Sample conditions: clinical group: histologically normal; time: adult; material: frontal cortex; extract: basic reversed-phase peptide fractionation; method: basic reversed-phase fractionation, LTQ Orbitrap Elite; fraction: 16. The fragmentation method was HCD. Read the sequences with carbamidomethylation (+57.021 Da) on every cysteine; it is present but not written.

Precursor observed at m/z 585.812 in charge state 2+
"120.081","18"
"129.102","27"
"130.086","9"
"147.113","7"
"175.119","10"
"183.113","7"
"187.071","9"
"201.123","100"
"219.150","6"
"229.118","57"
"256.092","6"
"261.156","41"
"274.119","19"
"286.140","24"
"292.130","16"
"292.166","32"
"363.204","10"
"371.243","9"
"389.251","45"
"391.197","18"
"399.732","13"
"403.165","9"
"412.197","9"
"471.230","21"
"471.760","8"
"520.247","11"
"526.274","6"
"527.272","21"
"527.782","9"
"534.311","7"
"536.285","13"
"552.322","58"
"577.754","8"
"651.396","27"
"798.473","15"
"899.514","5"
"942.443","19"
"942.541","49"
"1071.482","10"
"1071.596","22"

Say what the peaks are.
147.113 y1+ +K; 261.156 y3+ +GG; 389.251 y4+ +K; 552.322 y5+ +Y; 399.732 y7++ +FV; 471.760 y9++ +GS; 536.285 y10++ +E; 229.118 b2+ +VE; 286.140 b3+ +G; 520.247 b5+ +SF; 129.102 y1-H2O+; 130.086 y1-NH3+; 371.243 y4-H2O+; 527.272 y10-H2O++; 201.123 a2+; 187.071 internal-EG; 274.119 internal-GSF-H2O; 292.130 internal-GSF; 292.166 internal-YK; 391.197 internal-GSFV; 120.081 imm(F)

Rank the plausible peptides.
* VEGSFVYKGGK 99%

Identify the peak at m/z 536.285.
m/z: 536.285 | Ion: y10++ | Description: the last 10 residues (EGSFVYKGGK), charge 2+

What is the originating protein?
Rab GDP dissociation inhibitor alpha (GDI1, P31150), residues 105 to 115.